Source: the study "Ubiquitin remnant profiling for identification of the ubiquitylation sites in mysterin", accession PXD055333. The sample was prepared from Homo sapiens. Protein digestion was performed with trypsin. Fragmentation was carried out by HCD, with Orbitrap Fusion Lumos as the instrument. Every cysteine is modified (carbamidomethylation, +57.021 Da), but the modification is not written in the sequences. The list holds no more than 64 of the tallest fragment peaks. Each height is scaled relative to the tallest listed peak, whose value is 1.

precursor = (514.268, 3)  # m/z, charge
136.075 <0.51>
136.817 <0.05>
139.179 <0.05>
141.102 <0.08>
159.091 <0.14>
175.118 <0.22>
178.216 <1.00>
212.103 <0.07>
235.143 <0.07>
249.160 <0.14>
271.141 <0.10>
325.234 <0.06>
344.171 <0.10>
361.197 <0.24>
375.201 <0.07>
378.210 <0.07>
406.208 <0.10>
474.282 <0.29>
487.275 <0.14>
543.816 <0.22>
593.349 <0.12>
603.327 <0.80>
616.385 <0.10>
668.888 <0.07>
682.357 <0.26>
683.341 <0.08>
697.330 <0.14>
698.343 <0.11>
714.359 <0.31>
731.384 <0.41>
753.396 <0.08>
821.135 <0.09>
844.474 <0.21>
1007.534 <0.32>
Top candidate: GAYK(gg)YIQELWR
Est. probability: 99%
Mods: a diglycine remnant of ubiquitin on K4
Molecular formula: C72H105N19O19
Monoisotopic mass: 1539.7834 Da
Share of listed intensity explained: 59%
Cleavages seen: 7 of 10
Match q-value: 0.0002
Species: Homo sapiens
Observed mass: 1539.782 Da
Residues whose order the peaks leave open: G1-K4
Labelled peaks: 136.075 imm Y; 159.091 imm W; 175.118 y1; 344.171 y2-17; 361.197 y2; 406.208 YK(gg) internal; 474.282 y3; 603.327 y4; 682.357 YK(gg)YI internal; 697.330 b5; 714.359 y5-17; 731.384 y5; 844.474 y6; 1007.534 y7